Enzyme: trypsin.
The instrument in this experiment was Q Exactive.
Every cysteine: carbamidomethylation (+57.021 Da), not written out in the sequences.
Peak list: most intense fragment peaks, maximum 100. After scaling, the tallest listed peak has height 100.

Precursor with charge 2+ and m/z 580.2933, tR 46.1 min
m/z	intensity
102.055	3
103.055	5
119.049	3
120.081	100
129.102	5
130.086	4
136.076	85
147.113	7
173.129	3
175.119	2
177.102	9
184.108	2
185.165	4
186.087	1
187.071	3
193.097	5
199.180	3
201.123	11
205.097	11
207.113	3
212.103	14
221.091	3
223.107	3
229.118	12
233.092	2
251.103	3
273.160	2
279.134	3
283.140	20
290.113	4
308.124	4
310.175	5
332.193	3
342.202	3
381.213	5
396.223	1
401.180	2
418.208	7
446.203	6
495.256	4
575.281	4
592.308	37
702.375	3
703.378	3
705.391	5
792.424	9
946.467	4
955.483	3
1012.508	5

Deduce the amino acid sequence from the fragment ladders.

Precursor: m/z 580.2933; charge: 2+; neutral mass: 1158.572 Da.

For the y series, read from the C-terminus and start from water plus a proton (19.018):
y1 147.113: +128.095 = K
y2 310.175: +163.062 = Y
y3 381.213: +71.038 = A
y4 495.256: +114.043 = N
y5 592.308: +97.052 = P
y6 705.391: +113.083 = L/I
y7 792.424: +87.033 = S
y8 955.483: +163.059 = Y
y9 1012.508: +57.025 = G
Delta (MH+ - last y): 147.07 = F

Matched to FGYSLPNAYK, 1158.571 Da calc. Telling L from I takes more than these masses.

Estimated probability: 0.99
Annotation:
- F immonium, 120.081
- y1-H2O, 129.102
- y1-NH3, 130.086
- Y immonium, 136.076
- y1, 147.113
- SL-CO internal, 173.129
- a2, 177.102
- PN-CO internal, 184.108
- NA internal, 186.087
- GY-CO internal, 193.097
- SL internal, 201.123
- b2, 205.097
- PN internal, 212.103
- GY internal, 221.091
- YS-CO internal, 223.107
- YS-H2O internal, 233.092
- YS internal, 251.103
- PNA internal, 283.140
- GYS-H2O internal, 290.113
- GYS internal, 308.124
- y2, 310.175
- y3, 381.213
- LPNA internal, 396.223
- PNAY internal, 446.203
- y4, 495.256
- y5-NH3, 575.281
- y5, 592.308
- y6, 705.391
- y7, 792.424
- y8, 955.483
- y9, 1012.508